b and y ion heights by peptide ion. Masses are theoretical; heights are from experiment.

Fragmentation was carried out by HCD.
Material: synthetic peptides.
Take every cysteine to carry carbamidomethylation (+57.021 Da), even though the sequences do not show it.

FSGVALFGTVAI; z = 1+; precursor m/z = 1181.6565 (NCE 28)
- 979.525,19 (b10)
- 880.456,25 (b9)
- 779.409,17 (b8)
- 722.387,57 (b7)
- 720.429,11 (y7)
- 607.345,24 (y6)
- 575.319,100 (b6)
- 462.235,42 (b5)
- 391.198,17 (b4)
- 292.129,7 (b3)
- 235.108,3 (b2)
- 203.139,5 (y2)

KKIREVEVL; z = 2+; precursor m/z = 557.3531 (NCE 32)
- 985.604,33 (y8)
- 982.604,27 (b8)
- 883.536,92 (b7)
- 857.509,43 (y7)
- 754.493,14 (b6)
- 744.425,10 (y6)
- 655.425,4 (b5)
- 493.306,5 (y8 2+)
- 491.806,100 (b8 2+)
- 442.272,76 (b7 2+)
- 377.750,10 (b6 2+)
- 257.197,4 (b2)
- 231.170,18 (y2)
- 132.102,25 (y1)

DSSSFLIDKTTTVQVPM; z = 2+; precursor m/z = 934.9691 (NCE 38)
- 1296.632,1 (b12)
- 1195.584,1 (b11)
- 1094.536,4 (b10)
- 993.489,1 (b9)
- 865.394,1 (b8)
- 750.367,4 (b7)
- 637.283,9 (b6)
- 524.199,5 (b5)
- 377.130,2 (b4)
- 346.180,3 (y3)
- 290.098,1 (b3)
- 247.111,100 (y2)
- 203.066,5 (b2)
- 150.058,2 (y1)

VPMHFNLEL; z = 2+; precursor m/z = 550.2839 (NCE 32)
- 1000.492,17 (y8)
- 968.466,44 (b8)
- 839.423,81 (b7)
- 726.339,100 (b6)
- 612.296,19 (b5)
- 500.750,5 (y8 2+)
- 484.737,5 (b8 2+)
- 465.228,20 (b4)
- 420.215,9 (b7 2+)
- 363.673,41 (b6 2+)
- 261.145,4 (y2)
- 197.128,35 (b2)
- 132.102,87 (y1)

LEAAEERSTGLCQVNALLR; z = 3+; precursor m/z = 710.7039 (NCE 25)
- 1157.580,5 (b11)
- 1044.496,5 (b10)
- 1009.010,26 (y18 2+)
- 973.525,5 (y8)
- 944.489,100 (y17 2+)
- 908.970,33 (y16 2+)
- 873.452,21 (y15 2+)
- 865.412,4 (b16 2+)
- 813.494,9 (y7)
- 808.930,13 (y14 2+)
- 723.338,8 (b13 2+)
- 685.436,11 (y6)
- 586.367,17 (y5)
- 487.266,5 (y8 2+)
- 314.171,11 (b3)
- 243.134,25 (b2)
- 175.119,3 (y1)

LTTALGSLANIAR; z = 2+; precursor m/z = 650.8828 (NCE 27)
- 1086.627,10 (y11)
- 985.579,10 (y10)
- 914.542,34 (y9)
- 801.458,100 (y8)
- 744.436,17 (y7)
- 657.404,10 (y6)
- 544.320,22 (y5)
- 500.308,8 (b5)
- 473.283,9 (y4)
- 457.775,5 (y9 2+)
- 387.224,23 (b4)
- 359.240,5 (y3)
- 246.156,4 (y2)
- 215.139,39 (b2)
- 175.119,14 (y1)

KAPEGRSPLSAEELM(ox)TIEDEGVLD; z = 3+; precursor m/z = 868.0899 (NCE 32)
- 1352.680,2 (b13)
- 1223.638,2 (b12)
- 1178.570,10 (b22 2+)
- 1153.539,4 (y21 2+)
- 1129.036,23 (b21 2+)
- 1100.526,4 (b20 2+)
- 1094.595,2 (b11)
- 1036.004,14 (b19 2+)
- 1023.558,2 (b10)
- 978.491,11 (b18 2+)
- 913.969,13 (b17 2+)
- 857.427,22 (b16 2+)
- 806.904,21 (b15 2+)
- 733.386,21 (b14 2+)
- 726.389,3 (b7)
- 676.844,13 (b13 2+)
- 639.357,2 (b6)
- 612.323,5 (b12 2+)
- 547.801,1 (b11 2+)
- 532.261,2 (y5)
- 512.283,1 (b10 2+)
- 468.767,2 (b9 2+)
- 426.235,3 (b4)
- 403.219,1 (y4)
- 363.698,1 (b7 2+)
- 346.197,1 (y3)
- 247.129,100 (y2)
- 200.139,6 (b2)
- 134.045,4 (y1)

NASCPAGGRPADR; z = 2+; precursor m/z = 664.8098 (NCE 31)
- 1154.501,77 (b12)
- 1039.474,13 (b11)
- 871.384,19 (b9)
- 607.788,10 (y12 2+)
- 572.270,24 (y11 2+)
- 528.754,17 (y10 2+)
- 520.241,6 (b11 2+)
- 458.236,37 (y4)
- 448.738,36 (y9 2+)
- 290.146,8 (y2)
- 273.119,9 (b3)
- 186.087,31 (b2)
- 175.119,100 (y1)

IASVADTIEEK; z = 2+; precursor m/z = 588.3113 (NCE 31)
- 1062.531,42 (y10)
- 991.494,100 (y9)
- 904.462,17 (y8)
- 805.394,82 (y7)
- 734.357,27 (y6)
- 619.330,14 (y5)
- 531.769,2 (y10 2+)
- 518.282,8 (y4)
- 405.198,15 (y3)
- 371.229,4 (b4)
- 276.155,13 (y2)
- 272.160,23 (b3)
- 185.128,70 (b2)
- 147.113,16 (y1)

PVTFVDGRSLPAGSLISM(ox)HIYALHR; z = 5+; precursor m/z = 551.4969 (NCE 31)
- 1143.573,3 (y9)
- 1072.579,14 (b10)
- 959.495,3 (b9)
- 909.505,13 (y7)
- 792.919,6 (y14 2+)
- 772.446,19 (y6)
- 770.411,6 (y21 3+)
- 757.401,17 (y13 2+)
- 737.388,4 (y20 3+)
- 728.890,8 (y12 2+)
- 692.865,19 (b14 2+)
- 685.374,21 (y11 2+)
- 659.362,55 (y5)
- 649.349,28 (b13 2+)
- 628.832,100 (y10 2+)
- 620.838,15 (b12 2+)
- 585.319,7 (b11 2+)
- 572.290,100 (y9 2+)
- 561.300,7 (y15 3+)
- 544.313,7 (b5)
- 536.793,53 (b10 2+)
- 528.774,15 (y8 2+)
- 505.270,4 (y13 3+)
- 496.299,17 (y4)
- 480.251,15 (b9 2+)
- 455.256,35 (y7 2+)
- 445.245,11 (b4)
- 436.735,3 (b8 2+)
- 425.262,11 (y3)
- 419.557,7 (y10 3+)
- 381.862,2 (y9 3+)
- 312.178,12 (y2)
- 298.176,17 (b3)
- 197.128,35 (b2)
- 175.119,17 (y1)

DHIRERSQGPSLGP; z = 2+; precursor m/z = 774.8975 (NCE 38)
- 1027.517,5 (y10)
- 898.474,4 (y9)
- 717.384,100 (y13 2+)
- 688.855,2 (b12 2+)
- 651.321,5 (b5)
- 648.855,3 (y12 2+)
- 632.313,4 (b11 2+)
- 592.313,4 (y11 2+)
- 540.271,3 (b9 2+)
- 527.282,2 (y6)
- 522.278,5 (b4)
- 511.760,2 (b8 2+)
- 470.261,4 (y5)
- 366.177,5 (b3)
- 286.176,2 (y3)
- 253.093,25 (b2)
- 173.092,17 (y2)
- 116.071,12 (y1)

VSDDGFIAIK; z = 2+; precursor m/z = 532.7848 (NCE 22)
- 965.494,86 (y9)
- 918.457,5 (b9)
- 878.462,100 (y8)
- 805.373,4 (b8)
- 763.435,20 (y7)
- 734.336,3 (b7)
- 648.408,18 (y6)
- 621.251,3 (b6)
- 591.386,4 (y5)
- 483.251,11 (y9 2+)
- 474.183,1 (b5)
- 444.318,6 (y4)
- 439.735,2 (y8 2+)
- 417.162,11 (b4)
- 382.221,1 (y7 2+)
- 331.234,12 (y3)
- 302.135,7 (b3)
- 260.197,6 (y2)
- 187.108,69 (b2)
- 147.113,15 (y1)

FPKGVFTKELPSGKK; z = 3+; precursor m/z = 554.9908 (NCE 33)
- 1290.742,3 (y12)
- 1147.651,3 (b10)
- 1134.652,4 (y10)
- 1034.567,2 (b9)
- 987.583,4 (y9)
- 905.524,3 (b8)
- 886.536,9 (y8)
- 777.429,16 (b7)
- 758.448,63 (y14 2+)
- 758.441,63 (y7)
- 709.922,38 (y13 2+)
- 676.382,13 (b6)
- 666.372,1 (b12 2+)
- 645.874,31 (y12 2+)
- 629.398,27 (y6)
- 622.856,1 (b11 2+)
- 617.364,3 (y11 2+)
- 574.329,13 (b10 2+)
- 567.830,7 (y10 2+)
- 529.313,15 (b5)
- 517.787,20 (b9 2+)
- 516.314,100 (y5)
- 494.295,6 (y9 2+)
- 453.266,5 (b8 2+)
- 443.771,8 (y8 2+)
- 430.245,5 (b4)
- 419.261,9 (y4)
- 389.218,2 (b7 2+)
- 379.724,4 (y7 2+)
- 373.223,7 (b3)
- 332.229,5 (y3)
- 315.203,3 (y6 2+)
- 275.208,5 (y2)
- 258.661,10 (y5 2+)
- 245.128,16 (b2)
- 147.113,23 (y1)